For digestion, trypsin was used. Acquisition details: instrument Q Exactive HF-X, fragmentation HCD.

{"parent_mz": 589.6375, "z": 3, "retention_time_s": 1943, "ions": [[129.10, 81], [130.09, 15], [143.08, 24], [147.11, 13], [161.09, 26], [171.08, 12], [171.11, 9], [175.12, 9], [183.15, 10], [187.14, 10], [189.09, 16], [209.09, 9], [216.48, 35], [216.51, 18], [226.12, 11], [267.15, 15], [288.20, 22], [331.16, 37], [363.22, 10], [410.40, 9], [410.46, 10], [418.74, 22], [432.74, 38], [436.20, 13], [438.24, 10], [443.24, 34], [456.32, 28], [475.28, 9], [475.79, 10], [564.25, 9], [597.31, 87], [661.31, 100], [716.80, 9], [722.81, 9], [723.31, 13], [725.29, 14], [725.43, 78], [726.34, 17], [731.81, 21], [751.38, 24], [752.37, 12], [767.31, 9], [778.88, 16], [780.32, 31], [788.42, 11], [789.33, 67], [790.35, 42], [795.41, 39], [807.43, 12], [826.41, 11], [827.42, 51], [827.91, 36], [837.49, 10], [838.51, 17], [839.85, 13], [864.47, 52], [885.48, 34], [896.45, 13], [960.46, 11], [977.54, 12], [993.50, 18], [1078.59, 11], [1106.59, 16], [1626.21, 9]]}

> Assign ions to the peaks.
175.12	y1 +R
564.25	y4 +QNM(ox)
661.31	y5 +P
331.16	y5²⁺
790.35	y6 +E
960.46	y8 +GI
778.88	y14²⁺
827.42	y15²⁺ +P
807.43	b8
864.47	b9 +G
432.74	b9²⁺
977.54	b10 +I
1106.59	b11 +E
597.31	y5-CH4SO
896.45	y8-CH4SO
795.41	y15-CH4SO²⁺
183.15	a2
1078.59	a11
226.12	internal PGA

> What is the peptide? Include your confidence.
LPSRPGAQGIEPQNM(ox)R - 0.99

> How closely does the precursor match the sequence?
Expected m/z 589.6371; deviation +0.7 ppm.

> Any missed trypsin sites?
It has none.